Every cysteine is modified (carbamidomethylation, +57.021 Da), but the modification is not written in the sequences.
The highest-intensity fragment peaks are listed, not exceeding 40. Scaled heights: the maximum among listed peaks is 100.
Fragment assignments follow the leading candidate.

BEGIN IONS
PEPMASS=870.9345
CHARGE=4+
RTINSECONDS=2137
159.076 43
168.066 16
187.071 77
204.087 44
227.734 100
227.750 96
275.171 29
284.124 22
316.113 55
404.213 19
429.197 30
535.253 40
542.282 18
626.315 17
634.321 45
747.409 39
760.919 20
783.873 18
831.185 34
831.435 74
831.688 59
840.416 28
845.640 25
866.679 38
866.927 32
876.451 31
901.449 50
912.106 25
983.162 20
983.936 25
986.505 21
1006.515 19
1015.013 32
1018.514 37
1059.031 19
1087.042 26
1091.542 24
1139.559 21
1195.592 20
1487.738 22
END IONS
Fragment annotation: a(2) (159.076), b(2) (187.071), y(3) (275.171), int(PDA) (284.124), b(3) (316.113), y(4) (404.213), b(4) (429.197), y(5) (535.253), b(5) (542.282), y(6) (634.321), y(7) (747.409), b(16)++ (783.873), b(17)++ (840.416), parent-NH3++++ (866.679), parent-NH3++++ isotope (866.927), y(8) (876.451), y(17)++ (901.449), b(27)+++ (912.106), y(19)++ (986.505), y(20)++ (1015.013), y(22)++ (1087.042), y(10) (1091.542), b(24)++ (1195.592), y(14) (1487.738)
Putative IDs:
* GEEILIQHSTAEGSGGLGEKPDALSQELVMEGAK (confidence 99%)
Mods: none | Error: -0.0 ppm | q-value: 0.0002 | Neutral mass: 3479.709 Da

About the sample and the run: Digestion: trypsin. Ion dissociation was performed by HCD.